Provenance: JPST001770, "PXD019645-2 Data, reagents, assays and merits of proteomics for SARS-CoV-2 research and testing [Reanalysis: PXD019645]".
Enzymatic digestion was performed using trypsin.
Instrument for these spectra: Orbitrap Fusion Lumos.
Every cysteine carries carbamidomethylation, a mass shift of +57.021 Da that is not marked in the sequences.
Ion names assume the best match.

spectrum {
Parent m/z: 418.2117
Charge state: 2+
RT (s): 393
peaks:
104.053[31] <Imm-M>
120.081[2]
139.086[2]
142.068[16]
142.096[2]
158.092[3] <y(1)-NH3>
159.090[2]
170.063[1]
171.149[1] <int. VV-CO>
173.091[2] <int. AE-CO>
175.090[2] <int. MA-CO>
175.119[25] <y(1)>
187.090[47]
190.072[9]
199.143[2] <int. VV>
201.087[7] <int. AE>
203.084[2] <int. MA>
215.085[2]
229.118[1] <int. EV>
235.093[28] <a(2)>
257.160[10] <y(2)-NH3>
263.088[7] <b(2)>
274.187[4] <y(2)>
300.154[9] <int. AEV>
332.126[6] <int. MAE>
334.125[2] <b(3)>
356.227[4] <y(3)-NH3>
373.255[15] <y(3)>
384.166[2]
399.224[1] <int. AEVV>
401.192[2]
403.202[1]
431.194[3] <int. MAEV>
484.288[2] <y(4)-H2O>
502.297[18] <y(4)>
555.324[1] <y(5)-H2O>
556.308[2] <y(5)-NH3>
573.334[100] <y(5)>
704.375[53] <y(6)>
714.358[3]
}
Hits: {"MMAEVVR": "99%"}
Elemental formula: C34H62N10O10S2 | Calculated monoisotopic mass: 834.4092 Da | Error: -0.4 ppm | Share of listed intensity explained: 79% | Bond coverage: 6 of 6 | Precursor neutral mass: 834.409 Da